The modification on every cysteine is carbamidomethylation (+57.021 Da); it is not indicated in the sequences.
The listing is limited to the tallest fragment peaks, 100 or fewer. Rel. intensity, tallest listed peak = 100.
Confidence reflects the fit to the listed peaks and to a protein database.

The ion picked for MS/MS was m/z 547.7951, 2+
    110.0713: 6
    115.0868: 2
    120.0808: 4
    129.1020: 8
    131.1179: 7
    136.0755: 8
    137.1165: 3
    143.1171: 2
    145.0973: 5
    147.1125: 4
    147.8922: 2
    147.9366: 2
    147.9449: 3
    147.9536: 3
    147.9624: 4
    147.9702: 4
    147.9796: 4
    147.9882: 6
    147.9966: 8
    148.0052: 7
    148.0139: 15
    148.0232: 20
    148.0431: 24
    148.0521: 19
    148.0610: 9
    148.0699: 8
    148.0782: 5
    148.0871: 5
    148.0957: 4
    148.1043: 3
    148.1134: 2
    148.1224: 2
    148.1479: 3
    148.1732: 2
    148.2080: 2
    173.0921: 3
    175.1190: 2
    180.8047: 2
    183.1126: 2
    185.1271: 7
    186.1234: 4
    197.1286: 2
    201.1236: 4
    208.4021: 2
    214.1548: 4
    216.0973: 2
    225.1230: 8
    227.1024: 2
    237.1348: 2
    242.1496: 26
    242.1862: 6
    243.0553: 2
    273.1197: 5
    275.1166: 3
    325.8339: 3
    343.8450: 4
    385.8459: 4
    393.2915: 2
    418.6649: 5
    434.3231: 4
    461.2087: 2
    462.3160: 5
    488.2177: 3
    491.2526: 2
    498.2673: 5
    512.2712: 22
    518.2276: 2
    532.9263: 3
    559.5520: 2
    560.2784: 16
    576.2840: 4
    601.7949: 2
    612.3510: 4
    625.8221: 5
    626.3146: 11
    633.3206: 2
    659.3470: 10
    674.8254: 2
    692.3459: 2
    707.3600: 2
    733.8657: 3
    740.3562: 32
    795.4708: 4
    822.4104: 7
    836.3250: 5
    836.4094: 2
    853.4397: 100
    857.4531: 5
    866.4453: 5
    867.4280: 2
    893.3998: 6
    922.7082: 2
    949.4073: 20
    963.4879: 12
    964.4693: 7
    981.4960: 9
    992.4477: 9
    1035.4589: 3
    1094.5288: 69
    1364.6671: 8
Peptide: IQLNNPTER(+10)
Estimated probability: 99%
Molecular formula: C39[13C]6H77N11[15N]4O16
Theoretical neutral mass: 1093.5755 Da
Intensity explained: 33%
From protein: Uncharacterized protein KIAA2013 (KIAA2013, Q8IYS2)
Location: 206-214
Order taken from the database: P6-E8
Fragment assignments: [(185.1271, "y1"), (512.2712, "y4"), (626.3146, "y5"), (740.3562, "y6"), (853.4397, "y7"), (981.4960, "y8"), (491.2526, "y8^2"), (242.1496, "b2"), (836.4094, "y7-17"), (963.4879, "y8-18"), (964.4693, "y8-17"), (225.1230, "b2-17"), (214.1548, "a2")]

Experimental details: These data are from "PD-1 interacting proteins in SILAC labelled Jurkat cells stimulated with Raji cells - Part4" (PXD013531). Taxonomy: Homo sapiens. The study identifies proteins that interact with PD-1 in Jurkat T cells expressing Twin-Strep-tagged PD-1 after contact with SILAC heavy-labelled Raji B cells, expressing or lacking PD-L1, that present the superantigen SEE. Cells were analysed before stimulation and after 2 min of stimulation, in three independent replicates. Experimental condition: strain: Jurkat T cells with heavy-labelled Raji B cells; material: PD-1-OST affinity-purified complexes from cell lysate; extract: Strep-Tactin affinity purification. Enzyme: trypsin. Instrument of acquisition: Orbitrap Fusion Lumos. Multiply charged fragments may be listed at their singly charged m/z, since the data were charge-deconvoluted.